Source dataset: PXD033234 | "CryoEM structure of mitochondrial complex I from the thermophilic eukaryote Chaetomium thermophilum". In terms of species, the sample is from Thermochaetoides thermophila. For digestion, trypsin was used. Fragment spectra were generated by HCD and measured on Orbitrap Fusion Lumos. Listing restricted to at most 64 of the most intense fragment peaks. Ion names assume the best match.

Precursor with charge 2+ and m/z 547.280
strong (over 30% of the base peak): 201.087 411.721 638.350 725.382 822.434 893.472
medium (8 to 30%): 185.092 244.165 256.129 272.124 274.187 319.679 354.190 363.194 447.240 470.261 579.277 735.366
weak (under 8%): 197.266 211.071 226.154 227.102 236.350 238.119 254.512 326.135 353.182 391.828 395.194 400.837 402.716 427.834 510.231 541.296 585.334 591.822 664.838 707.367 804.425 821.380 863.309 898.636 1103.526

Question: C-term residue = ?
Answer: Lysine, i.e. K.

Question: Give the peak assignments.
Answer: 244.165 y2, 470.261 y4, 541.296 y5, 638.350 y6, 319.679 y6^2+, 725.382 y7, 363.194 y7^2+, 822.434 y8, 411.721 y8^2+, 893.472 y9, 447.240 y9^2+, 201.087 b2, 272.124 b3, 226.154 y2-18, 707.367 y7-18, 354.190 y7-18^2+, 804.425 y8-18, 402.716 y8-18^2+, 185.092 internal PS, 227.102 internal PE, 238.119 internal APS-18, 256.129 internal APS, 353.182 internal APSP, 395.194 internal PAPE, 579.277 internal PSPAPE

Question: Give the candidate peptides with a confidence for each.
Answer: AEAPSPAPEPK (confident)

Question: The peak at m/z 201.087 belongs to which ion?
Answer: The ion b2 gives the peak at m/z 201.087; it corresponds to the first 2 residues (AE), charge 1+.

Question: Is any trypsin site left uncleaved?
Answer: There are none.

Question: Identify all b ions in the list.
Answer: b2 and b3.